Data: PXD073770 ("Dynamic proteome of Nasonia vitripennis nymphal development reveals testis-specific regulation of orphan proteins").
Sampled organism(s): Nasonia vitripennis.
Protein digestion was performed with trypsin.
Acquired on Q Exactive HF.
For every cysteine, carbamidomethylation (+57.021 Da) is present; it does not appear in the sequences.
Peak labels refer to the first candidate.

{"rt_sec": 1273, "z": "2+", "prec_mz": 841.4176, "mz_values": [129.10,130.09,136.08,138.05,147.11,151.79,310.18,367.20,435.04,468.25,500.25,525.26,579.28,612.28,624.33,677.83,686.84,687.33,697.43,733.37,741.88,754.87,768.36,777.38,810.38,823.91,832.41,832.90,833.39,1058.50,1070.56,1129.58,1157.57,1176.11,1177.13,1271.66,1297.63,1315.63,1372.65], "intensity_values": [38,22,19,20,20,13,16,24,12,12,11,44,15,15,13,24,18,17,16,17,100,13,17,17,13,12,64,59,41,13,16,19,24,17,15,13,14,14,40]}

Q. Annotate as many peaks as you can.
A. {"147.11": "y1", "310.18": "y2", "367.20": "y3", "468.25": "y4", "525.26": "y5", "624.33": "y6", "1070.56": "y10", "612.28": "b6", "810.38": "b8", "1058.50": "b10", "1157.57": "b11", "579.28": "b11^2", "1315.63": "b13", "1372.65": "b14", "686.84": "b14^2", "768.36": "b15^2", "129.10": "y1-H2O", "130.09": "y1-NH3", "1297.63": "b13-H2O", "677.83": "b14-H2O^2", "1129.58": "a11", "832.41": "prec-H2O^2", "832.90": "prec-NH3^2", "136.08": "immonium Y"}

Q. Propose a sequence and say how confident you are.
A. GSSHSRPTTFVGTGYK
Assignment confidence: very strong